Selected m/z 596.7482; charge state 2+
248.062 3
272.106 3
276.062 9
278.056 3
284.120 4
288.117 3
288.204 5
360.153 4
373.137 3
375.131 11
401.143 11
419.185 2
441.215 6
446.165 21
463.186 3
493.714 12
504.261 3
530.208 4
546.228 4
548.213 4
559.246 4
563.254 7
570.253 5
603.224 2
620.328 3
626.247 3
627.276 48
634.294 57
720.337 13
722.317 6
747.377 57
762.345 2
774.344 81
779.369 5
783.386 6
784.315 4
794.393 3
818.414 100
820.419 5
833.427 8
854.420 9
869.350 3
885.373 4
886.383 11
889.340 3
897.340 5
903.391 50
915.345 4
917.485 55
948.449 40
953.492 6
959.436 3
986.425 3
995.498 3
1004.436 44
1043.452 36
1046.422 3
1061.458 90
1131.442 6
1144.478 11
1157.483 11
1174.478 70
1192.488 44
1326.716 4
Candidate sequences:
1. MGTEFGEYMK (0.99)
Modified residues: none
Formula: C52H77N11O17S2
Precursor mass error: -10.2 ppm
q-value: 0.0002
Protein: O-methyltransferase C-terminal domain-containing protein (PDIGIT_LOCUS4774, A0A9W4UBK7)
Position in protein: 173-182
Precursor neutral mass: 1191.482 Da
Order not fixed by the main ion series: M9-K10
Peaks accounted for:
272.106,b3-18
288.117,internal-GTE
401.143,b4-18
441.215,y3
493.714,y8-18^2+
548.213,b5-18
570.253,y4
627.276,y5
774.344,y6
885.373,y7-18
897.340,b8-18
903.391,y7
915.345,b8
986.425,y8-18
1004.436,y8
1043.452,y9-18
1061.458,y9
1192.488,parent

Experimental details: The sample was sourced from Periconia digitata. Experimental condition: strain: Y3 (CNCM I-4278); material: mycelium. Protein cleavage by trypsin. The mass spectrometer used for acquisition was timsTOF Pro.